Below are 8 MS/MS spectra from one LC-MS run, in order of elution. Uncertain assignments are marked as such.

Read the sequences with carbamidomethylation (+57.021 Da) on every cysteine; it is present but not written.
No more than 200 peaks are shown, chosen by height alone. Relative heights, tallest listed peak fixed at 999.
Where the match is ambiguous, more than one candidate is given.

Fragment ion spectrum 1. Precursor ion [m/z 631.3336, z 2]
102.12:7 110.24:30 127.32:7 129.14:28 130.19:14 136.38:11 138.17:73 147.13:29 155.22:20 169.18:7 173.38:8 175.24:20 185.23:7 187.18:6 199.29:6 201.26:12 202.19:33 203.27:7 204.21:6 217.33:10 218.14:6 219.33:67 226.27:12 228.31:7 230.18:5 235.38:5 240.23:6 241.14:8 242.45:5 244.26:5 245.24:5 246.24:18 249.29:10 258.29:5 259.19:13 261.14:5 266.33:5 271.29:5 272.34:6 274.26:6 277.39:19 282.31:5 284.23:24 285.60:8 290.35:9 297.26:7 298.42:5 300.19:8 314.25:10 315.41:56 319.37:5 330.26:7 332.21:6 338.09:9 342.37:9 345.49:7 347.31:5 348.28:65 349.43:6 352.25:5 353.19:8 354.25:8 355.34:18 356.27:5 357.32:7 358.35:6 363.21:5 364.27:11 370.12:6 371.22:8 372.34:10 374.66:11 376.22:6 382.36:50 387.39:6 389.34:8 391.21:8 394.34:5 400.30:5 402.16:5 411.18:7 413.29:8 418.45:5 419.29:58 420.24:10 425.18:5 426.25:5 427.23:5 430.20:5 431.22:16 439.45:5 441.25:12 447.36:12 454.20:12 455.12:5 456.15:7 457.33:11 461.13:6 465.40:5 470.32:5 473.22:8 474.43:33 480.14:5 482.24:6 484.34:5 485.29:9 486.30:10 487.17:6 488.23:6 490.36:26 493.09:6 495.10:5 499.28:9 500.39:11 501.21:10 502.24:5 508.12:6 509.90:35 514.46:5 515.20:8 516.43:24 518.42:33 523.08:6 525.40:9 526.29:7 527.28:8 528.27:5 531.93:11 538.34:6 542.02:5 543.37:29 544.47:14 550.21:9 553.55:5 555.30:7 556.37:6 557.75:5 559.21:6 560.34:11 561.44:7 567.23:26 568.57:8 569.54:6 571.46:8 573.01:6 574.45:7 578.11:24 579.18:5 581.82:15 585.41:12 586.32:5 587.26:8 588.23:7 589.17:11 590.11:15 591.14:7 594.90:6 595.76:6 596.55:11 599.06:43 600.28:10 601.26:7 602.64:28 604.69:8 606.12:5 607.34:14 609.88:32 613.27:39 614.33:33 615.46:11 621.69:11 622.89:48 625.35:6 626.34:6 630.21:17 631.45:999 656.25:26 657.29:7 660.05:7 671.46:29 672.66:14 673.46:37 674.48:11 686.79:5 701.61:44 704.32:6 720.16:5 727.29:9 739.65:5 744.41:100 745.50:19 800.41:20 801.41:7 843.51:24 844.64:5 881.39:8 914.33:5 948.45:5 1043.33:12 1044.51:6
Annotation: y1 = 147.13; y2 = 246.24; y4 = 474.43; y5 = 602.64; y6 = 673.46; y7 = 744.41; y8 = 843.51; b2 = 219.33; b3 = 348.28; b4 = 419.29; b5 = 518.42; y1-H2O = 129.14; y5-NH3 = 585.41; b2-H2O = 201.26; b3-H2O = 330.26; b5-H2O = 500.39; b6-H2O = 571.46; a5 = 490.36; b4 isotope = 420.24; y5-NH3 isotope = 586.32; y6 isotope = 674.48; y7 isotope = 745.50; y8 isotope = 844.64
Sequences that fit:
  AM[+15.9949]EAVAAQGK[+43.0058]VK (confidence 80%)
  anything else (confidence 20%)

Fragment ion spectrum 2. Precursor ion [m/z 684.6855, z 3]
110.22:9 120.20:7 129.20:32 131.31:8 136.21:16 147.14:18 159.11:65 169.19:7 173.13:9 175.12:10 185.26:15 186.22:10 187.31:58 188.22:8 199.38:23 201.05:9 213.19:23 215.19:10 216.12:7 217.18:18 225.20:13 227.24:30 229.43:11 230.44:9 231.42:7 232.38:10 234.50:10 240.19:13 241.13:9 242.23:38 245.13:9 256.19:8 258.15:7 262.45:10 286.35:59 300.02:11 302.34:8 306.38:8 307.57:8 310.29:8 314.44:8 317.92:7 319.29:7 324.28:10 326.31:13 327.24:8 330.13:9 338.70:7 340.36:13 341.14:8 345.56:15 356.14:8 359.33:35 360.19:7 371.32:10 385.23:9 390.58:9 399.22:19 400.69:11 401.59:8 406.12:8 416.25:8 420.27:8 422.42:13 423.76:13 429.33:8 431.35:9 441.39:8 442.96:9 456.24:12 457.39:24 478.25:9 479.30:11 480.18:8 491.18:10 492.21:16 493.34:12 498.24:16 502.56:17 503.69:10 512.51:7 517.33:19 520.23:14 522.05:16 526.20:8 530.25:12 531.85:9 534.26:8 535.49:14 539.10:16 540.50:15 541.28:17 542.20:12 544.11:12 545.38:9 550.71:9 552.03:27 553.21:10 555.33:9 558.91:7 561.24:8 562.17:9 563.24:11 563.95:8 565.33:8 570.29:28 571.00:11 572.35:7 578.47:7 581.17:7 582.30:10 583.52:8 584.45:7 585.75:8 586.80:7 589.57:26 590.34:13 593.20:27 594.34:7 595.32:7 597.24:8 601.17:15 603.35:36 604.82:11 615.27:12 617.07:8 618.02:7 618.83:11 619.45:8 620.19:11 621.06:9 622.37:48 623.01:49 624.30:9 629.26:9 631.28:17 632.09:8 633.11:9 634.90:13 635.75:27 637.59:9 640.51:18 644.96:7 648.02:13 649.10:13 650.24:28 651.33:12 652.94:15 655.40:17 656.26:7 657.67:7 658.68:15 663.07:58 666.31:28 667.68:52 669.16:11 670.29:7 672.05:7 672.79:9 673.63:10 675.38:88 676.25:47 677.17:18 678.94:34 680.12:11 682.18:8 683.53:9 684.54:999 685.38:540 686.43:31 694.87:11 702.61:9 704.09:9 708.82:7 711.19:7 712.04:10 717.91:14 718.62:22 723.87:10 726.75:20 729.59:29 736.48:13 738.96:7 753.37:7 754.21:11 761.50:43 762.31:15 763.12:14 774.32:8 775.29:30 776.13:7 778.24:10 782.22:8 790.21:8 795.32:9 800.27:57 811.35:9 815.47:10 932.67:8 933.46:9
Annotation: y1 = 147.14; y3 = 359.33; y5 = 603.35; y6 = 702.61; y11²⁺ = 593.20; y14²⁺ = 761.50; y15³⁺ = 552.03; b2 = 187.31; b3 = 286.35; b13²⁺ = 675.38; y1-H2O = 129.20; a2 = 159.11; H immonium = 110.22; y3 isotope = 360.19
Sequences that fit:
  SVVLMSHLGRPDGVPM[+15.9949]PDK picked at isotope +1 (confidence 90%)
PTMs: oxidation on M16
Bonds covered: 9 of 18
Residues the ladder does not order: S1-V2, S6-L8, G9-G13, P15-M16, P17-D18

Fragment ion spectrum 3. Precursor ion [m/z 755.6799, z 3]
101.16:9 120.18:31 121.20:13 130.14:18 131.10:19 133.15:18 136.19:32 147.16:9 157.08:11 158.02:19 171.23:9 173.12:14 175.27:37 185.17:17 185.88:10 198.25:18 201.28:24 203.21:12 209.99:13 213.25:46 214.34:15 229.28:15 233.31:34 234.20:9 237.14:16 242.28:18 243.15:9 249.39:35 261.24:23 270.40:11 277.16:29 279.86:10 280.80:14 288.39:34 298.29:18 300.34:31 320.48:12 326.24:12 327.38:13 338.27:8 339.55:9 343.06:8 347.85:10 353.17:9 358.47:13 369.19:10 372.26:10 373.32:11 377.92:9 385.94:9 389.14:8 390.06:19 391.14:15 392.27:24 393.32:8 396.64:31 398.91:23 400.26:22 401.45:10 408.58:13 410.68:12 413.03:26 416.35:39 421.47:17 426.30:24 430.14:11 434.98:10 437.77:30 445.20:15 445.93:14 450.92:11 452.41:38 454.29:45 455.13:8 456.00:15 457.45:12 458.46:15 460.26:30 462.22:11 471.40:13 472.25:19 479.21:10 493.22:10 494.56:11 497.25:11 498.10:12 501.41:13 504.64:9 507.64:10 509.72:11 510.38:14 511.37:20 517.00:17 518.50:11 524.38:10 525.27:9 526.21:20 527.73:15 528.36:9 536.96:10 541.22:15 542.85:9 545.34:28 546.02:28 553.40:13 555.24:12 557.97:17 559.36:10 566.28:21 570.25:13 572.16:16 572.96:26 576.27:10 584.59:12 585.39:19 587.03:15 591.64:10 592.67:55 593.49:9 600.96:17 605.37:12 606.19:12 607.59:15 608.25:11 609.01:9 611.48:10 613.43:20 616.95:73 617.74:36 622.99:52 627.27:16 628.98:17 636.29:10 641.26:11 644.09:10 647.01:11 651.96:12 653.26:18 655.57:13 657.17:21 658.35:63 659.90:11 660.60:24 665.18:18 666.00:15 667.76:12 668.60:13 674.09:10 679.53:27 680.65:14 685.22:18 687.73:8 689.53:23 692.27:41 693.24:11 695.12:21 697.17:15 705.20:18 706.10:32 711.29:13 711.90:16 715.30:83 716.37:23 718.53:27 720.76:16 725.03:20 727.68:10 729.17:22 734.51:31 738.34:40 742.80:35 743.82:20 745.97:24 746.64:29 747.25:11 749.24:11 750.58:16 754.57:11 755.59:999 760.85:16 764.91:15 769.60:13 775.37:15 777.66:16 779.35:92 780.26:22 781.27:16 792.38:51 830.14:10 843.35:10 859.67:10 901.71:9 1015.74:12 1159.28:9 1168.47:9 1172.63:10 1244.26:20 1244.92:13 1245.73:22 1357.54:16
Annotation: y1 = 175.27; y2 = 288.39; y3 = 416.35; y4 = 545.34; y5 = 692.27; y6 = 779.35; y7²⁺ = 454.29; y10²⁺ = 616.95; y11²⁺ = 660.60; b2 = 261.24; b6 = 775.37; b9²⁺ = 517.00; b11²⁺ = 622.99; b12 = 1357.54; b12²⁺ = 679.53; a2 = 233.31; F immonium = 120.18; y5 isotope = 693.24; y6 isotope = 780.26
Sequences that fit:
  IFCCHGGLSPDLQSM[+15.9949]EQIR picked at isotope +1 (confidence 90%)
PTMs: oxidation on M15
Bonds covered: 12 of 18
Residues the ladder does not order: I1-F2, C3-G6, G7-L8, P10-D11

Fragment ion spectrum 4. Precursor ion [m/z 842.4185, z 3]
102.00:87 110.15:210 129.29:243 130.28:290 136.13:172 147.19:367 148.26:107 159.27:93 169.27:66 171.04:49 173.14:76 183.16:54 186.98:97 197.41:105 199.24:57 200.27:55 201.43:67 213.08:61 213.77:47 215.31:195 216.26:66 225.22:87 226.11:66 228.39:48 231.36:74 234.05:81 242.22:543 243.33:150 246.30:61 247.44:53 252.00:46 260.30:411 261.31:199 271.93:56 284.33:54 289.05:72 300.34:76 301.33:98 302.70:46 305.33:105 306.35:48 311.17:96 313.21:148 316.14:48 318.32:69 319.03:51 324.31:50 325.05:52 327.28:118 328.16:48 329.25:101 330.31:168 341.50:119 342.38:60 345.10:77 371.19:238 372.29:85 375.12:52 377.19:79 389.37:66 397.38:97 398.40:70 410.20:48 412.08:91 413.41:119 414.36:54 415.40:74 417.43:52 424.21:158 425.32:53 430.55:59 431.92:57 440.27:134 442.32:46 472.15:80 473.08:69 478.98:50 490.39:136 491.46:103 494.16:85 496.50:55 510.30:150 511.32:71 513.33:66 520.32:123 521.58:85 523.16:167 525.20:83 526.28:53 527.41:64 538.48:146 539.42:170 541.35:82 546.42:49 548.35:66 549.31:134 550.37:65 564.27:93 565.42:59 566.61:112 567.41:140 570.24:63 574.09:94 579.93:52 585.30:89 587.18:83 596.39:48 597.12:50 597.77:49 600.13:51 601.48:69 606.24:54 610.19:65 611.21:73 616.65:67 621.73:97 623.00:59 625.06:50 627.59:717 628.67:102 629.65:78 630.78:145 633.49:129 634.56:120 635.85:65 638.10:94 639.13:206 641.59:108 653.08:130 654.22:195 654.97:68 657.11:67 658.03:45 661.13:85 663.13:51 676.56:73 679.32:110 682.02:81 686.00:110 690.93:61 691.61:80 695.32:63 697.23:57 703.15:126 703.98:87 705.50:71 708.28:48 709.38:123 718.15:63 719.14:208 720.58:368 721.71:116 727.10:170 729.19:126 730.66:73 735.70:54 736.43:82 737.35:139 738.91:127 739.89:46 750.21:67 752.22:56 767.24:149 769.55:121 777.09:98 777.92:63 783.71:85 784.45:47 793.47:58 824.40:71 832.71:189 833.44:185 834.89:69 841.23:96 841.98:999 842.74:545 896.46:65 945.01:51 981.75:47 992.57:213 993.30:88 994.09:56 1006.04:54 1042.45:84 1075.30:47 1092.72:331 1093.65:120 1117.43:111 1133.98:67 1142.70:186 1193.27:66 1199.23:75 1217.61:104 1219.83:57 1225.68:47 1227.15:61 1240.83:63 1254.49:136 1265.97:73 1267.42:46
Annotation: y1 = 147.19; y3 = 305.33; y5 = 539.42; y12 = 1217.61; y19²⁺ = 992.57; y21²⁺ = 1092.72; b3 = 242.22; b5 = 442.32; b6 = 541.35; b14²⁺ = 703.15; b2 or y1-H2O = 129.29
Sequences that fit:
  GAIVTVSSGSCCKPTPQLAAFSASK picked at isotope +1 (confidence 85%)
  anything else (confidence 15%)
PTMs: only the fixed ones
Bonds covered: 9 of 24
Residues the ladder does not order: G1-I3, S7-K13, T15-A20, F21-S22, A23-S24

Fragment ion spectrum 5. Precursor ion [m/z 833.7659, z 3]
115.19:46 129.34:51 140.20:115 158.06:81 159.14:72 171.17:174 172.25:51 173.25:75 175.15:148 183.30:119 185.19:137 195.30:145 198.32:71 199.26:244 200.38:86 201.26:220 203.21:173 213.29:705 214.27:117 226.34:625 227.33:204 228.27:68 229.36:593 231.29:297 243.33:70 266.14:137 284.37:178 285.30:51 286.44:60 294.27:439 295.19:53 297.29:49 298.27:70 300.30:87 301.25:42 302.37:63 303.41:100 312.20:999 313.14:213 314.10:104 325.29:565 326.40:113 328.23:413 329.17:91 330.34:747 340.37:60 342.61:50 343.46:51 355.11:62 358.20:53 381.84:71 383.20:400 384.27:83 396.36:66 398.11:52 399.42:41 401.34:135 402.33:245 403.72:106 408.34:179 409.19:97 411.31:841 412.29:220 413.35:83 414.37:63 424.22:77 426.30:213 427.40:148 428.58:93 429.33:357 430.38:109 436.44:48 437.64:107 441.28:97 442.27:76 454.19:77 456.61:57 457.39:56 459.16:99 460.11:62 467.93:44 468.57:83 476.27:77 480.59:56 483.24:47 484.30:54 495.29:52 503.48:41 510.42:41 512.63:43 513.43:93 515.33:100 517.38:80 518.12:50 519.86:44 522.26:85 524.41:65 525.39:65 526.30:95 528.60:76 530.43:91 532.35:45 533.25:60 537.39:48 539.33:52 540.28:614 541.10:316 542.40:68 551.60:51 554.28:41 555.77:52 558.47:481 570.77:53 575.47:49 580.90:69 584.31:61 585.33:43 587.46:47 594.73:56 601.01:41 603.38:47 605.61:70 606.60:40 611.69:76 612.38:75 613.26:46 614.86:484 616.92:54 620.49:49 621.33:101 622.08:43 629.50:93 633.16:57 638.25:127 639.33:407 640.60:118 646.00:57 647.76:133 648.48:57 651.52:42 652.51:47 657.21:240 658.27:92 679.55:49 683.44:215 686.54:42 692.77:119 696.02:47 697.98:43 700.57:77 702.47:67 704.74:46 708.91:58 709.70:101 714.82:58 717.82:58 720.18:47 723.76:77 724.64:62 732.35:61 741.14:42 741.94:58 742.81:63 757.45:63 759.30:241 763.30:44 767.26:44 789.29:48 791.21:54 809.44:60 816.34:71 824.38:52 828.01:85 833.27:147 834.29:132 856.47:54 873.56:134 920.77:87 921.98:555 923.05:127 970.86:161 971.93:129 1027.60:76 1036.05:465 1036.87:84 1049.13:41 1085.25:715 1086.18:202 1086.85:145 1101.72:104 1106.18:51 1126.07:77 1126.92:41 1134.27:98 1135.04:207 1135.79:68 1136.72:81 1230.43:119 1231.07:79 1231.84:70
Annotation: y1 = 175.15; y2 = 303.41; y3 = 402.33; y4 = 517.38; y8 = 873.56; y10 = 1101.72; y16³⁺ = 614.86; y19²⁺ = 1085.25; y20²⁺ = 1135.04; b2 = 231.29; b3 = 330.34; b4 = 429.33; b5 = 558.47; b3-H2O = 312.20; b6-H2O = 639.33; a2 = 203.21; y11³⁺ or b4-H2O = 411.31; y5-NH3 or a6 = 629.50; b4 isotope = 430.38
Sequences that fit:
  ETVVEVPQVTWEDIGGLEDVKR picked at isotope +1 (confidence 65%)
  ETVVEVPQ[+0.9840]VTWEDIGGLEDVKR (confidence 25%)
  anything else (confidence 10%)

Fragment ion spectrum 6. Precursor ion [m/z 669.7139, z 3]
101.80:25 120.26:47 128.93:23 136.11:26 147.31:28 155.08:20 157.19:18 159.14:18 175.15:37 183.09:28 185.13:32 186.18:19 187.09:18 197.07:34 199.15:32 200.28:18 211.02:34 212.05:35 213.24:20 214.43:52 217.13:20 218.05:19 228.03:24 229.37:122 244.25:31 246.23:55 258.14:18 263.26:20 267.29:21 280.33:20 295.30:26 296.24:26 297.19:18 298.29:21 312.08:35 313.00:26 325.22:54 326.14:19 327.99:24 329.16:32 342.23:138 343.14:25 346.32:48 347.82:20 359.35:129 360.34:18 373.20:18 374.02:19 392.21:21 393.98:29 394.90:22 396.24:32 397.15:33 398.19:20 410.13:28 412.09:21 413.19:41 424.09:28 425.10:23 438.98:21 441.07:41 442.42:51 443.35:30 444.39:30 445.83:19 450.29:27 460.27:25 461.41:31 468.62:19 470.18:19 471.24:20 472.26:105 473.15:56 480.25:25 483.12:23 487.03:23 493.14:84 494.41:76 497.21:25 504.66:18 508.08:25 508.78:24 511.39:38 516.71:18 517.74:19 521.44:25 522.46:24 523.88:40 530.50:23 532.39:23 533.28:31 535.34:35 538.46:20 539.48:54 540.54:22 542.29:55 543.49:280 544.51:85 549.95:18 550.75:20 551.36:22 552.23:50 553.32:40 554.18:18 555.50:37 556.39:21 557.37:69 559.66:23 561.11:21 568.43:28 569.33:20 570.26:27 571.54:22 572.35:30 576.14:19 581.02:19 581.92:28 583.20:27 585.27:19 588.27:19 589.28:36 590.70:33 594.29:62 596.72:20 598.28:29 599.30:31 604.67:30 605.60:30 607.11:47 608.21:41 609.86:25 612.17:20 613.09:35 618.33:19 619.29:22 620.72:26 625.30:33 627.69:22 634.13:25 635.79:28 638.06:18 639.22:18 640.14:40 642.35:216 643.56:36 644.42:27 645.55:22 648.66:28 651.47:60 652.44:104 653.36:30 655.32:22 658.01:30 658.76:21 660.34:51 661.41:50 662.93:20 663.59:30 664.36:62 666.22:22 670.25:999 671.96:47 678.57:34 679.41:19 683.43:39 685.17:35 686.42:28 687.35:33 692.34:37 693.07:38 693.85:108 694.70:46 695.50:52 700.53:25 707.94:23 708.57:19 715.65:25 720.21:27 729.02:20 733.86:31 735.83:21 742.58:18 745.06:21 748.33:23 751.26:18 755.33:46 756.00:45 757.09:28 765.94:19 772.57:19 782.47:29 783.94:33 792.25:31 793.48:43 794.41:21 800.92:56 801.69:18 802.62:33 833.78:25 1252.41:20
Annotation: no ion series assigned
Sequences that fit: no peptide assigned

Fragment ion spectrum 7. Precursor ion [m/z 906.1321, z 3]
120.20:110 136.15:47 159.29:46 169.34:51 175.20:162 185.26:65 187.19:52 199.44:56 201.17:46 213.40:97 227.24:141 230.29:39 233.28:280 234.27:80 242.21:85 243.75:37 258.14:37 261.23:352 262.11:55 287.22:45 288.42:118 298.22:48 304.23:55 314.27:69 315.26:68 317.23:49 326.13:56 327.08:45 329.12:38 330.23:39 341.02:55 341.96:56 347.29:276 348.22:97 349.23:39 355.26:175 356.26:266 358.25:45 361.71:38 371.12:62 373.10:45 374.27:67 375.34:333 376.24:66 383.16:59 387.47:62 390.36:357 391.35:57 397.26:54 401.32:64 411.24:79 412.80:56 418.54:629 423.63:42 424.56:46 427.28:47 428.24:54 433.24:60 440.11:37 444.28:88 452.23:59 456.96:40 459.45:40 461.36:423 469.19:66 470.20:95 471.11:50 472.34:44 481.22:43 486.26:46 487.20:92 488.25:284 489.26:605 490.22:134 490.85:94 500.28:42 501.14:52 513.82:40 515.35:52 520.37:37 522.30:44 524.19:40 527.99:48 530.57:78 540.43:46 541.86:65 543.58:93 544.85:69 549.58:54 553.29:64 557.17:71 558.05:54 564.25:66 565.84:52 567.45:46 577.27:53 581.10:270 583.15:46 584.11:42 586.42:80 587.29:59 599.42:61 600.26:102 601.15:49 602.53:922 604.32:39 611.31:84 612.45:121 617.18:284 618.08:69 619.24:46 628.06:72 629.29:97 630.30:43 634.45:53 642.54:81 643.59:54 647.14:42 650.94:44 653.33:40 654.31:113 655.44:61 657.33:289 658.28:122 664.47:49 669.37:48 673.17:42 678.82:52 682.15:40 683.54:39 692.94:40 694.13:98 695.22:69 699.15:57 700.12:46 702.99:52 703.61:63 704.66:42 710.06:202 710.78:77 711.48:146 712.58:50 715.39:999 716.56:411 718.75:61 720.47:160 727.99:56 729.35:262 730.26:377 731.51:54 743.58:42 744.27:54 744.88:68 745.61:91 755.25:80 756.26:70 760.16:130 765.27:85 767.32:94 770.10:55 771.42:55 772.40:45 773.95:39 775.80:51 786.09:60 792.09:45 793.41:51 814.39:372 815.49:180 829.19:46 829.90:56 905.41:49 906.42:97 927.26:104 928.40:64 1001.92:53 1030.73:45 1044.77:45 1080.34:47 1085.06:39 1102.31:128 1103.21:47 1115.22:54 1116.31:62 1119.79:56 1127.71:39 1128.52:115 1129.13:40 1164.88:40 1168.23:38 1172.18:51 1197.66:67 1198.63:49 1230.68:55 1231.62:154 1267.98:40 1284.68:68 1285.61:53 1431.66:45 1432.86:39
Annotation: y1 = 175.20; y3 = 347.29; y4 = 418.54; y5 = 489.26; y6 = 602.53; y7 = 715.39; y8 = 814.39; y12 = 1230.68; y22²⁺ = 1128.52; b2 = 261.23; b3 = 390.36; b4 = 461.36; b6 = 657.33; a2 = 233.28; F immonium = 120.20; b3 isotope = 391.35; y5 isotope = 490.22; b6 isotope = 658.28; y8 isotope = 815.49
Sequences that fit:
  FLEAPVSGNQQLSNDGMLVILAAGDR picked at isotope +1 (confidence 70%)
  FLEAPVSGNQQLSN[+0.9840]DGMLVILAAGDR (confidence 5%)
  anything else (confidence 25%)

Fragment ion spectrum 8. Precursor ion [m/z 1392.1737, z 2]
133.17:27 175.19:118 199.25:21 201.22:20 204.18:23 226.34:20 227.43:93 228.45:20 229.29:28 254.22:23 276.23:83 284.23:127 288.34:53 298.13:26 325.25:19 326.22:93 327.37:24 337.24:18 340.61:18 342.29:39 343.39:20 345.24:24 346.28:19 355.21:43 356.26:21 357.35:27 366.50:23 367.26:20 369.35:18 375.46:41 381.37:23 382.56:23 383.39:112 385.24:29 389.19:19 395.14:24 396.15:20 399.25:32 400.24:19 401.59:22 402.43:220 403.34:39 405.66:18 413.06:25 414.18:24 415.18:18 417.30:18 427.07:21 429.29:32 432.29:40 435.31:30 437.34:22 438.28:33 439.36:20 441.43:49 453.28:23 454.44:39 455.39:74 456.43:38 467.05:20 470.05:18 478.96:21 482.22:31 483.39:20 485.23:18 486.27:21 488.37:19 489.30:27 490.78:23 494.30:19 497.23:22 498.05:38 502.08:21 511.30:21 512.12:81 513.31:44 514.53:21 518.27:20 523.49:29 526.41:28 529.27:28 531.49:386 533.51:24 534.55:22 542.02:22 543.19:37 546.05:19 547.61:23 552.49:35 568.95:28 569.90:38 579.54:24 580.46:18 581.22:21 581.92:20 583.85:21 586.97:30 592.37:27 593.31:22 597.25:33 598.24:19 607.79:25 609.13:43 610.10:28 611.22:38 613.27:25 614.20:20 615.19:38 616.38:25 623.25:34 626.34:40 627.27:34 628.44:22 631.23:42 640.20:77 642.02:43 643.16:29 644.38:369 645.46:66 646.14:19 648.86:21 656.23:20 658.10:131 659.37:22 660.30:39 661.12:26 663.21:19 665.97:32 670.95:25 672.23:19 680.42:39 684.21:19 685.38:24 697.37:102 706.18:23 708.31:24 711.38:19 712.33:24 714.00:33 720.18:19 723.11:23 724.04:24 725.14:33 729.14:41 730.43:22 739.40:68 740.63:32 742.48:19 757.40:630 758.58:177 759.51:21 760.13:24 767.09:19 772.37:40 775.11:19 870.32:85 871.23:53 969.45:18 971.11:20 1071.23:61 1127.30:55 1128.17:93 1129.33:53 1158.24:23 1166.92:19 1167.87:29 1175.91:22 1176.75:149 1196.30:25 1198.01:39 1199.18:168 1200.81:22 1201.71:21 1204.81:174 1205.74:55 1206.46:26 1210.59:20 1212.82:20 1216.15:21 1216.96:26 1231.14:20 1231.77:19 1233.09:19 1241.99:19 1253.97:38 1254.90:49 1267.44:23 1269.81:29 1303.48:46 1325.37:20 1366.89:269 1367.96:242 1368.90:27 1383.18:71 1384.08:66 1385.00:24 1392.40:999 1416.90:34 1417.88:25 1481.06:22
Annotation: y1 = 175.19; y2 = 288.34; y3 = 402.43; y4 = 531.49; y5 = 644.38; y7 = 870.32; y12 = 1269.81; y13 = 1366.89; y21²⁺ = 1128.17; y22²⁺ = 1176.75; b2 = 276.23; b4 = 432.29; b5 = 529.27; b6 = 658.10; b12 = 1303.48; b5-H2O = 511.30; b6-H2O = 640.20; b7-H2O = 739.40; b7 or y6 = 757.40; precursor-H2O²⁺ = 1383.18; y3 isotope = 403.34; y5 isotope = 645.46; y7 isotope = 871.23; y13 isotope = 1367.96
Sequences that fit:
  DCVGPEVEN[+0.9840]ACANPAAGTVILLENLR (confidence 40%)
  DCVGPEVENACAN[+0.9840]PAAGTVILLENLR (confidence 40%)
  DCVGPEVENACANPAAGTVILLENLR picked at isotope +1 (confidence 10%)

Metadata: The sample was prepared from Mus musculus. Recorded for this sample: material: retina; genotype: RhoP23H/WT heterozygous; health: retinitis pigmentosa model (autosomal dominant). Digested with trypsin. Instrument used: Orbitrap Fusion Lumos. Fragmentation used: HCD. Expect fragment mass errors of up to 0.5 m/z.